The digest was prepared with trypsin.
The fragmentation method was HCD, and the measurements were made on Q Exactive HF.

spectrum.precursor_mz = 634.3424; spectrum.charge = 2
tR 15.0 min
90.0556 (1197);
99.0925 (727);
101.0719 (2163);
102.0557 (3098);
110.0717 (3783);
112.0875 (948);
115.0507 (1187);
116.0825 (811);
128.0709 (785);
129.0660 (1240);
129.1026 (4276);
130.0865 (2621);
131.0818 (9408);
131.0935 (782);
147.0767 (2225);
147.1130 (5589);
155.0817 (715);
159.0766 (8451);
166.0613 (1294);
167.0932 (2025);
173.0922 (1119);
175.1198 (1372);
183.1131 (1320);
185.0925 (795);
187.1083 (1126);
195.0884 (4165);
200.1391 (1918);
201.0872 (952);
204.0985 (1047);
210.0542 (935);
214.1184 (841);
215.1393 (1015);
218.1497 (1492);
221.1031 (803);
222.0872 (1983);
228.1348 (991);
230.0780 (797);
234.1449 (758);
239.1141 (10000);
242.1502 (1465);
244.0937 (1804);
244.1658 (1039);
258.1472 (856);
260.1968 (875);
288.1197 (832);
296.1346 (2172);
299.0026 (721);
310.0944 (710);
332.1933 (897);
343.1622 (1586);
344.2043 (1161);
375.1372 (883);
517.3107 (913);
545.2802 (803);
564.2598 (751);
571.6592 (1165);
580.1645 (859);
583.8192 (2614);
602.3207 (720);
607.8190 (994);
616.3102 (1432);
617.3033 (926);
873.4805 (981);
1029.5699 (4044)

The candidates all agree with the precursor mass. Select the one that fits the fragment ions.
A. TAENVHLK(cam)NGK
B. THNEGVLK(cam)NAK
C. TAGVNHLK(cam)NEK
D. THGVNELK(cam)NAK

D - THGVNELK(cam)NAK.

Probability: 0.90
Assigned peaks: 147.1130: y1; 218.1497: y2; 332.1933: y3; 517.3107: y4; 873.4805: y7; 1029.5699: y9; 583.8192: y10^2+; 239.1141: b2; 296.1346: b3; 129.1026: y1-18; 130.0865: y1-17; 200.1391: y2-18; 221.1031: b2-18; 343.1622: int(VNE); 102.0557: imm. E; 110.0717: imm. H